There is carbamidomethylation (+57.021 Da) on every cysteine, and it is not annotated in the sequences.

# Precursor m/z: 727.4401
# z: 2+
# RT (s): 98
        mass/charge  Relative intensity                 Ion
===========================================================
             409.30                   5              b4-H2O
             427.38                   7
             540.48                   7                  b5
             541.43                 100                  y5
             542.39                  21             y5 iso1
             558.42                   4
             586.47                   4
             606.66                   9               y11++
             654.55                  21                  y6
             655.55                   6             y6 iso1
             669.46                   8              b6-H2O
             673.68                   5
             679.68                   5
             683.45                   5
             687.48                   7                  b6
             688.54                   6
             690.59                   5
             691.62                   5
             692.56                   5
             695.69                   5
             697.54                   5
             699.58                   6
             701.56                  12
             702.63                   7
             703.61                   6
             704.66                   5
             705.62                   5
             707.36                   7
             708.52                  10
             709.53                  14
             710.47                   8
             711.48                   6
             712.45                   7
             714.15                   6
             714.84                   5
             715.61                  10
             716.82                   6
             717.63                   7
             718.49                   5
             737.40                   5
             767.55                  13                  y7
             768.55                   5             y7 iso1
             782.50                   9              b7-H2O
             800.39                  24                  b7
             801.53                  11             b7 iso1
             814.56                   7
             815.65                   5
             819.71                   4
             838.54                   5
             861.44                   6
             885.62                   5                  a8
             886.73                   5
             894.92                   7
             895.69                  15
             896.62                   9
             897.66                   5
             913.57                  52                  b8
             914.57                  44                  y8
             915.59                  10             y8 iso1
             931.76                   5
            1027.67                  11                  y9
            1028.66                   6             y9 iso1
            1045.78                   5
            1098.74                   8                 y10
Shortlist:
- ELLAIM[Oxidation]LIPGLVR, low
- ELIAIM[Oxidation]LIPGLVR, low
The sequence fits with Ile and with Leu.
Observed mass: 1452.866 Da

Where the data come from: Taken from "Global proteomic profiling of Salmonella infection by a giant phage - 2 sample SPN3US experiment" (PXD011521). The proteins underwent trypsin digestion. These spectra were measured on LTQ Orbitrap Velos. Fragment m/z values are accurate only to about 0.5.